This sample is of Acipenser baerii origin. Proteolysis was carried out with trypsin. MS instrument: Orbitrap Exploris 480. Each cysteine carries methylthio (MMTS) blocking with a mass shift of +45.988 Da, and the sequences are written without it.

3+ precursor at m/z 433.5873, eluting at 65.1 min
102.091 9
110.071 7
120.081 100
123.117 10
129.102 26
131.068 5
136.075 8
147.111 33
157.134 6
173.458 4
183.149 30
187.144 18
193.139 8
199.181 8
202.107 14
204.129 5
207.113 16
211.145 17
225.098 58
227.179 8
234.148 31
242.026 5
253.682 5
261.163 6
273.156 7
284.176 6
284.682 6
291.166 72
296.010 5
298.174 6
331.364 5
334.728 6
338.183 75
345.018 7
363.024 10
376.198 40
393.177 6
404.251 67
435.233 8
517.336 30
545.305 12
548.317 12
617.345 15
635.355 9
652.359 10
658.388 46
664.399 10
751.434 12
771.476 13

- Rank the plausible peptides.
  SHLPLSFLLGSK (0.99)

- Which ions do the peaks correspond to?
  [(147.111, "y1"), (234.148, "y2"), (291.166, "y3"), (404.251, "y4"), (517.336, "y5"), (664.399, "y6"), (751.434, "y7"), (225.098, "b2"), (338.183, "b3"), (435.233, "b4"), (548.317, "b5"), (635.355, "b6"), (129.102, "y1-H2O"), (273.156, "y3-H2O"), (617.345, "b6-H2O"), (183.149, "int LP-CO"), (211.145, "int LP"), (298.174, "int PLS"), (110.071, "imm(H)"), (120.081, "imm(F)")]

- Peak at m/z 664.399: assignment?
  m/z 664.399 is y6: the last 6 residues (FLLGSK), charge 1+.

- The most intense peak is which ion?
  Peak at m/z 120.081, assigned imm(F): the immonium ion of phenylalanine.